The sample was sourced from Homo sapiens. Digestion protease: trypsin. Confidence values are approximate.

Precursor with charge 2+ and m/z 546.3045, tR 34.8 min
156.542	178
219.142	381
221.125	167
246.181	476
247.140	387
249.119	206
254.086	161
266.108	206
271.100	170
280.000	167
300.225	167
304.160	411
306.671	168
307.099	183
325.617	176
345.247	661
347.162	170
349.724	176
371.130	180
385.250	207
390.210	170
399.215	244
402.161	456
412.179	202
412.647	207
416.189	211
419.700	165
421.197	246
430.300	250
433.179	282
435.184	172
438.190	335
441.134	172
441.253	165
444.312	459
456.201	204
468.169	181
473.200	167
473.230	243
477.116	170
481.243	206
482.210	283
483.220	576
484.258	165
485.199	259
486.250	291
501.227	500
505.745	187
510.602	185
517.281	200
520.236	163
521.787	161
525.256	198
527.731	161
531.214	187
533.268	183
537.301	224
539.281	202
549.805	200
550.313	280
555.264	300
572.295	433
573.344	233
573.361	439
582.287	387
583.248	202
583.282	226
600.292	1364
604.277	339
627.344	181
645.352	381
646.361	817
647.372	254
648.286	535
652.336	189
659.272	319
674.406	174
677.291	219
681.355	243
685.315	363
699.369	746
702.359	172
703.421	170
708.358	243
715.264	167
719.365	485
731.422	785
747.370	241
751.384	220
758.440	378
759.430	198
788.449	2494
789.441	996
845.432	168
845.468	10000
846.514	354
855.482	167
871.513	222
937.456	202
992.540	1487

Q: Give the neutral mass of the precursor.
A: The m/z less the proton mass (1.00728), all multiplied by 2, is 1090.594 Da.

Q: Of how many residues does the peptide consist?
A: 11 residues long.

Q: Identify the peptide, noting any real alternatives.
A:
1) VFGGGTEVVVK (prob. 0.99)

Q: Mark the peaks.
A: 845.47 is y9 | 788.45 is y8 | 992.54 is y10 | 731.42 is y7 | 345.25 is y3 | 648.29 is b7 | 719.37 is a8 | 246.18 is y2 | 444.31 is y4 | 573.36 is y5 | 304.16 is b3 | 247.14 is b2 | 747.37 is b8 | 537.30 is precursor-H2O^2+ | 674.41 is y6